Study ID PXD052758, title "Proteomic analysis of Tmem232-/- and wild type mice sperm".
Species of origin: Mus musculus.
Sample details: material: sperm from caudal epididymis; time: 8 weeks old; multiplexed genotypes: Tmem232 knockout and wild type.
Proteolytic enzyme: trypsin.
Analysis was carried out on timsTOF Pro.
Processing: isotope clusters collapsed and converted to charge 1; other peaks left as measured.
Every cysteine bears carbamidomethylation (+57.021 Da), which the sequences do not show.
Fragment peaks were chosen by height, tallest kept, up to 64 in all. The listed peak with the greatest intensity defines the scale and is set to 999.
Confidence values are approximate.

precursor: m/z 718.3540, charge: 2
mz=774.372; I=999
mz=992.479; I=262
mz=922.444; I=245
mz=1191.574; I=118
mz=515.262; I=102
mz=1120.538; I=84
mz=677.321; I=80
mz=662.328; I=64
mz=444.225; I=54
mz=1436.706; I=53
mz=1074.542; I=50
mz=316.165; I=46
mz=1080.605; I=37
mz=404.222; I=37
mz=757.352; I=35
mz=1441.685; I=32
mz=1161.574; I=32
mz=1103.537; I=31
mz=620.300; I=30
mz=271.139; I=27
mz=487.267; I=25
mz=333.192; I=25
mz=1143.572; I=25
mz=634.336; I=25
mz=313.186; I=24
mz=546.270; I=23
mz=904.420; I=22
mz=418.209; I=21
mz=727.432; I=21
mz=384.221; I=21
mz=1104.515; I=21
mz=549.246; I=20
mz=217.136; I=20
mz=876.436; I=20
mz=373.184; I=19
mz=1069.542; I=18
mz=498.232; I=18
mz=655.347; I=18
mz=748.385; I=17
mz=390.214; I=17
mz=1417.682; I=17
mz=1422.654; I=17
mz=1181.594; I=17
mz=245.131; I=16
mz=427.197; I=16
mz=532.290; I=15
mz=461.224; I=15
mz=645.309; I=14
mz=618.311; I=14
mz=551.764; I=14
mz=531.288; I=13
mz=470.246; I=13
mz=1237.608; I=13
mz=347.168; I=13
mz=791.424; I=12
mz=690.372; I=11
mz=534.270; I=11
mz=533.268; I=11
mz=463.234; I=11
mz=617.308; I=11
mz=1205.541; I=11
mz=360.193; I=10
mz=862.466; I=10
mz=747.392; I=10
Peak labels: a2 217.136, b2 245.131, internal-AQA 271.139, internal-LAQ 313.186, b3 316.165, y3 333.192, internal-AFPG 373.184, internal-LAQA 384.221, y4 404.222, internal-AQAF 418.209, b4-17 427.197, b4 444.225, y9^2 461.224, a5 487.267, b5-17 498.232, b5 515.262, y5 533.268, y11-18^2 551.764, y6 620.300, a6 634.336, b6-17 645.309, b6 662.328, y7 677.321, y8-17 757.352, y8 774.372, y9-17 904.420, y10 992.479, y11 1120.538, y12 1191.574
Ranking:
  MLAQAFPGSEAASR | 0.99
Calculated mass: 1434.6925 Da; Error: +0.6 ppm; Matched intensity: 71%; Cleavages seen: 10 of 13; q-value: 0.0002; Order taken from the database: M1-L2, A12-R14